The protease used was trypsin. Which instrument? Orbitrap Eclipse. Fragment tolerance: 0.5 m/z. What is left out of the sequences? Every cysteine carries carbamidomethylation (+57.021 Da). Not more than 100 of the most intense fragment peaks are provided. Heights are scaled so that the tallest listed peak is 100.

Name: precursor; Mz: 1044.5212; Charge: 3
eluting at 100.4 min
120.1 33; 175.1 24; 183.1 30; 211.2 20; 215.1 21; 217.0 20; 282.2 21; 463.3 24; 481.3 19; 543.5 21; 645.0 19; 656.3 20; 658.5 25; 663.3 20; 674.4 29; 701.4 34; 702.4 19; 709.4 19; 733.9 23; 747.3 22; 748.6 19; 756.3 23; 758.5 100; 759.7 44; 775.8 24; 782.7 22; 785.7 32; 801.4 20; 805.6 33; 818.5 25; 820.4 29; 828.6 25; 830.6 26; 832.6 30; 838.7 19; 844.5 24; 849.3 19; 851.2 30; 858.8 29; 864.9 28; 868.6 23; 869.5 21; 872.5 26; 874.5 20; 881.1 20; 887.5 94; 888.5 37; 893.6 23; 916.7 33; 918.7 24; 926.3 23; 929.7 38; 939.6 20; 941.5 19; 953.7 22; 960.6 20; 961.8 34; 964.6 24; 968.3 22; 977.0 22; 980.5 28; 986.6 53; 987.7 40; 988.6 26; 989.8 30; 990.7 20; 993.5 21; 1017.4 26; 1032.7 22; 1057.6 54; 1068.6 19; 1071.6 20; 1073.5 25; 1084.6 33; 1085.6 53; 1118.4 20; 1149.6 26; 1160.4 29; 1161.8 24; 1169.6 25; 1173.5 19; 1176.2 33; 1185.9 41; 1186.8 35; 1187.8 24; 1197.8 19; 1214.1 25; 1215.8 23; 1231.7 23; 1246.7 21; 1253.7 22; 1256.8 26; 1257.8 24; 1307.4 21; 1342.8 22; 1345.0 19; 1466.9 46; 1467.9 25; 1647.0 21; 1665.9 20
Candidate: DVVFNYLHATAFQ[Deamidated]GTPLAQAVEGPSENVR - 0.70; alternatively DVVFNYLHATAFQGTPLAQ[Deamidated]AVEGPSENVR - 0.15; alternatively DVVFNYLHATAFQGTPLAQAVEGPSENVR isolated at M+1 - 0.05; alternatively DVVFN[Deamidated]YLHATAFQGTPLAQAVEGPSENVR - 0.05
Measured neutral mass: 3130.542 Da
Peak labels, assuming the first: 175.1 [y1] | 701.4 [y6] | 758.5 [y7] | 887.5 [y8] | 1057.6 [y10] | 1185.9 [y11] | 1256.8 [y12] | 1466.9 [y14] | 733.9 [y14++] | 1197.8 [y23++] | 215.1 [b2] | 1231.7 [b11] | 1665.9 [b15] | 1073.5 [b20++] | 929.7 [b17-H2O++] | 986.6 [y9 or y19++] | 120.1 [F immonium] | 702.4 [y6 isotope] | 759.7 [y7 isotope] | 888.5 [y8 isotope] | 1186.8 [y11 isotope] | 1257.8 [y12 isotope] | 1467.9 [y14 isotope]